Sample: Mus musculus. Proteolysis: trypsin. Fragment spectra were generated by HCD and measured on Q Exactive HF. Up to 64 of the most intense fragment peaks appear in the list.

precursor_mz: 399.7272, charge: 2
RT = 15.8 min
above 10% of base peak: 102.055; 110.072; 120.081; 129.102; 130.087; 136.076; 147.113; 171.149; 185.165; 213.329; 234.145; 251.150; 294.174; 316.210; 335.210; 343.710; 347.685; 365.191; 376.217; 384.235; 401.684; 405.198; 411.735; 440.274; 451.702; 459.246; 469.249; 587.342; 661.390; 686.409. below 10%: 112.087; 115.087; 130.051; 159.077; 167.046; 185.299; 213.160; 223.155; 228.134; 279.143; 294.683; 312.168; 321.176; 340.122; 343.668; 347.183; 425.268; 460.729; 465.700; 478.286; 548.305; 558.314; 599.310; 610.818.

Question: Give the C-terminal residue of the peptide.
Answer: The residue is lysine (K).

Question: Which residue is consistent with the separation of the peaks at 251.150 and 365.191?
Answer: Spacing 114.041 -> asparagine (N), residue mass 114.043.

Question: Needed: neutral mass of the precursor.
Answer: Computed: 797.440 Da. Method: (m/z − 1.00728) × 2.

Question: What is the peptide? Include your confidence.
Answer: HLNLSSK
P(correct): 99%

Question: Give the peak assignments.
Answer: 147.11 y1 | 234.15 y2 | 321.18 y3 | 548.31 y5 | 661.39 y6 | 251.15 b2 | 365.19 b3 | 129.10 y1-H2O | 130.09 y1-NH3 | 347.18 b3-H2O | 223.16 a2 | 110.07 immonium H

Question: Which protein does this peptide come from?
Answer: Rho GTPase-activating protein 26 (Arhgap26, Q6ZQ82), residues 148 to 154.

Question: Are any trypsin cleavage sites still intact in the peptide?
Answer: Count: 0.